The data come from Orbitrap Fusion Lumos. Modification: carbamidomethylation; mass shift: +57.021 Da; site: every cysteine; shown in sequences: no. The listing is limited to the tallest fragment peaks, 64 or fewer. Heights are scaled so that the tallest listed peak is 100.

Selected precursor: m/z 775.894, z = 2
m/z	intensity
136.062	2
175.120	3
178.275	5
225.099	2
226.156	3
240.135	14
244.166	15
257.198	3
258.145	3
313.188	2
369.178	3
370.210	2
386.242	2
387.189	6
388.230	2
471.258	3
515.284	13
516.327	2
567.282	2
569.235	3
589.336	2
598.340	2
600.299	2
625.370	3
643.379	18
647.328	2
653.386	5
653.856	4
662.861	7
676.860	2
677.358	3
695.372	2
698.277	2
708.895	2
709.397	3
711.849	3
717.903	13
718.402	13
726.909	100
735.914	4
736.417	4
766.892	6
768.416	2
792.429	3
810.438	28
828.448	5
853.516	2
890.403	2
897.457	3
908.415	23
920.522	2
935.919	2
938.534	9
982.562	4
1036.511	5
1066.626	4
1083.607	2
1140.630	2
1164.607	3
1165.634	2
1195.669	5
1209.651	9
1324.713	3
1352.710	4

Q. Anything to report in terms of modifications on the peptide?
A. Yes. To report: phosphorylation on S11.

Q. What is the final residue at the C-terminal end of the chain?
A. Lysine, K.

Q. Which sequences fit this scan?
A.
- KEEKKPIETGS(ph)PK 99%

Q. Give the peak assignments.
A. 226.156 -> y_2-H2O, 240.135 -> b_2-H2O, 244.166 -> y_2, 257.198 -> int. KK, 258.145 -> b_2, 313.188 -> y_3-H3PO4, 369.178 -> b_3-H2O, 370.210 -> y_4-H3PO4, 386.242 -> int. EKK, 387.189 -> b_3, 471.258 -> y_5-H3PO4, 515.284 -> b_4, 569.235 -> y_5, 598.340 -> y_11-H3PO4^2+, 600.299 -> y_6-H3PO4, 625.370 -> b_5-H2O, 643.379 -> b_5, 647.328 -> y_11^2+, 653.856 -> b_12-H3PO4^2+, 662.861 -> y_12-H3PO4^2+, 698.277 -> y_6, 711.849 -> y_12^2+, 726.909 -> precursor-H3PO4^2+, 766.892 -> precursor-H2O^2+, 810.438 -> y_8-H3PO4, 853.516 -> b_7, 890.403 -> y_8-H2O, 908.415 -> y_8, 938.534 -> y_9-H3PO4, 982.562 -> b_8, 1036.511 -> y_9, 1066.626 -> y_10-H3PO4, 1083.607 -> b_9, 1140.630 -> b_10, 1164.607 -> y_10, 1195.669 -> y_11-H3PO4, 1209.651 -> b_11-H3PO4, 1324.713 -> y_12-H3PO4

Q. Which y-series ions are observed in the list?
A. y2, y5, y6, y8, y9, y10, y11 and y12.

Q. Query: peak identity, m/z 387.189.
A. At m/z 387.189: b_3, corresponding to the first 3 residues (KEE), charge 1+.